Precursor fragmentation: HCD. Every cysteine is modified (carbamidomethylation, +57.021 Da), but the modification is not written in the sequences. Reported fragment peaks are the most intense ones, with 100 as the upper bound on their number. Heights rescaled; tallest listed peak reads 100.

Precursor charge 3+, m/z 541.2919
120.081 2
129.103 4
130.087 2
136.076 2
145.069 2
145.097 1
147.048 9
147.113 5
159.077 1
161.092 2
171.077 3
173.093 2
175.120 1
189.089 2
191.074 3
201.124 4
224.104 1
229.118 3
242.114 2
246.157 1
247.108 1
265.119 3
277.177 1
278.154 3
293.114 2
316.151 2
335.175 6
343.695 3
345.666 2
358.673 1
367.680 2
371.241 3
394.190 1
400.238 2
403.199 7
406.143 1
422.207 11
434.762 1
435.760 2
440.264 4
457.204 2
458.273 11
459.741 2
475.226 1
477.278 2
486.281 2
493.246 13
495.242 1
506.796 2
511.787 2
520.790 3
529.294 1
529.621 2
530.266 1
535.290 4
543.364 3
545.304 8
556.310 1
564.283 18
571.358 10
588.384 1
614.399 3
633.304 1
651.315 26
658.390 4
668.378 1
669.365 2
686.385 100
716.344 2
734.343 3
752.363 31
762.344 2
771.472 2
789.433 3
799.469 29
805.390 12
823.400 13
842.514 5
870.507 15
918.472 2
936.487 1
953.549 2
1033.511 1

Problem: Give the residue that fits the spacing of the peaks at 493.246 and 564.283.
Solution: Delta = 71.037; match: alanine (A) (residue mass 71.037).

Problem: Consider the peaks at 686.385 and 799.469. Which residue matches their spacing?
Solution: The two peaks differ by 113.084; this matches leucine or isoleucine (L/I), residue mass 113.084.

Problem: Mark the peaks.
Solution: y1 147.113, y2 278.154, y3 335.175, y4 422.207, y5 493.246, y6 564.283, y7 651.315, y8 752.363, y9 823.400, y10 936.487, b3 371.241, b4 458.273, b5 571.358, b6 686.385, b6(2+) 343.695, b7 799.469, b7(2+) 400.238, b8 870.507, b8(2+) 435.760, b9(2+) 486.281, y1-18 129.103, y1-17 130.087, y7-18 633.304, y8-18(2+) 367.680, y9-18 805.390, y9-18(2+) 403.199, y10-18 918.472, y10-18(2+) 459.741, y11-18 1033.511, b4-18 440.264, b5-18(2+) 277.177, b6-18 668.378, b6-17 669.365, b9-18 953.549, b9-18(2+) 477.278, b10-18(2+) 520.790, b11-18(2+) 556.310, a5 543.364, a6 658.390, a7 771.472, a8 842.514, prec-18(3+) 535.290, internal-AT-28 145.097, internal-SA 159.077, internal-TS-28 161.092, internal-TS-18 171.077, internal-AT 173.093, internal-TS 189.089, internal-LS 201.124, internal-LD 229.118, internal-SLD 316.151

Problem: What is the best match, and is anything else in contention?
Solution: RTLSLDLATSAASGMK - 0.99

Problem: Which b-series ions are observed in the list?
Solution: b3, b4, b5, b6, b7, b8 and b9.

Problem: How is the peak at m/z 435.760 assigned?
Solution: The peak at m/z 435.760 is b8(2+): the first 8 residues (RTLSLDLA), charge 2+.